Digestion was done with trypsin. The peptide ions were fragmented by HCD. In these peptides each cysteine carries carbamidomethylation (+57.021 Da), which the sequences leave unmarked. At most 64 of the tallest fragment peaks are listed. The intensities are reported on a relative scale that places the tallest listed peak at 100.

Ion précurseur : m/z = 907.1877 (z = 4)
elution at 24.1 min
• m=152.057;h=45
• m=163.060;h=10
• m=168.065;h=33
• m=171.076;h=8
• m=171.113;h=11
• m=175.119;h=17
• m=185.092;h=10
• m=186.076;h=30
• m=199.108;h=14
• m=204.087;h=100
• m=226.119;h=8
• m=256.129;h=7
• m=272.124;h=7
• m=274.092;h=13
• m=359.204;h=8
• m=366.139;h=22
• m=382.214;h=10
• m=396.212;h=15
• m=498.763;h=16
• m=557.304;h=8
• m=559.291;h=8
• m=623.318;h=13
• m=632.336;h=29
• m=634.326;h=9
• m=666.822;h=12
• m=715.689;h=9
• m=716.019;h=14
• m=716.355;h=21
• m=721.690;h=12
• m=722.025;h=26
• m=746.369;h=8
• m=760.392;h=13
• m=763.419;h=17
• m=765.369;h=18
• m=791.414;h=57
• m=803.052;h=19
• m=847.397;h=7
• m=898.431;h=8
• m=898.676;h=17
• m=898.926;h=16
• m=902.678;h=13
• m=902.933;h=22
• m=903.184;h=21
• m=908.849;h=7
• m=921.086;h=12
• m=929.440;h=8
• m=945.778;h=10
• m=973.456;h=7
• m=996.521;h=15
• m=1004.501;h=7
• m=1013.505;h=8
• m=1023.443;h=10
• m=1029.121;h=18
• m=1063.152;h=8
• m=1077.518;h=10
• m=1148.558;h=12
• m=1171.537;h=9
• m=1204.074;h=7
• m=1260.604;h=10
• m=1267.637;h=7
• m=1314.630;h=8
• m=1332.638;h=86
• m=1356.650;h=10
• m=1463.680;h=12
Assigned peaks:
y1 175.12
b2-H2O 185.09
internal PTG 256.13
b3 359.20
b7^2 396.21
b5 557.30
b11^2 559.29
b12^2 623.32
y6 632.34
y13^2 666.82
b20^3 721.69
b20^3 iso1 722.03
y7 760.39
a7 763.42
b21^3 765.37
b7 791.41
precursor-H2O^4 902.68
precursor-NH3^4 902.93
precursor-NH3^4 iso1 903.18
y27^3 945.78
y9-NH3 973.46
b19-H2O^2 1004.50
b19^2 1013.51
y10 1077.52
y11 1148.56
y13-H2O 1314.63
y13 1332.64
y14 1463.68
Ranking:
* TTRPTPHPTGAQTQTTFTTHMPSASTEQPTATSR (confidence 90%)
Modified residues: none; Chemical formula: C151H241N47O55S; Mass error: -0.3 ppm; Intensity explained: 45%; Neutral mass: 3624.722 Da; Order not fixed by the main ion series: T1-R3, P4-T5, P6-H7, P8-A11, T13-T19, P22-S23, S25-E27, P29-S33